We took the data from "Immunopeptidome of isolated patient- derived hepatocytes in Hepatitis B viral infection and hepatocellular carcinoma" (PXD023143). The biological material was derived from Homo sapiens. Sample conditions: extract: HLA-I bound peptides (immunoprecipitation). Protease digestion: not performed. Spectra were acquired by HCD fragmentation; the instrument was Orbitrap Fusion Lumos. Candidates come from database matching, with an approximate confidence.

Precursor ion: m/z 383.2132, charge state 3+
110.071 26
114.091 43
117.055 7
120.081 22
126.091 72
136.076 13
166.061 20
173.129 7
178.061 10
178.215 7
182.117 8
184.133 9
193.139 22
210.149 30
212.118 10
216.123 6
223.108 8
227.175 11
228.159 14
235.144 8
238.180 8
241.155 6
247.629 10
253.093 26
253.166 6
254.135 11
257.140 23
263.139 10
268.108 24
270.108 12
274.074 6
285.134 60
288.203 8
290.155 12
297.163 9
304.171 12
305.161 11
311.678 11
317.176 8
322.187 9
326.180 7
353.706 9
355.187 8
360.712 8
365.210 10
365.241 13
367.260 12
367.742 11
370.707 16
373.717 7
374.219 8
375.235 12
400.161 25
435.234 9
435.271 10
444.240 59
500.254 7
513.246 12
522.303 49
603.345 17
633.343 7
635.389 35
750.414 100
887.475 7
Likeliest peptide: IFHDISLRF
Match confidence: near certain
Mods: none | Theoretical neutral mass: 1146.6186 Da | Precursor mass error: -0.7 ppm | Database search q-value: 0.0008 | Protein: Small ribosomal subunit protein uS5m (MRPS5, P82675) | Location: 290-298
Peak identities: 322.187 (y2), 435.271 (y3), 522.303 (y4), 635.389 (y5), 750.414 (y6), 887.475 (y7), 444.240 (y7^2), 513.246 (b4), 305.161 (y2-NH3), 435.234 (y7-H2O^2), 400.161 (int FHD), 110.071 (imm. H), 120.081 (imm. F)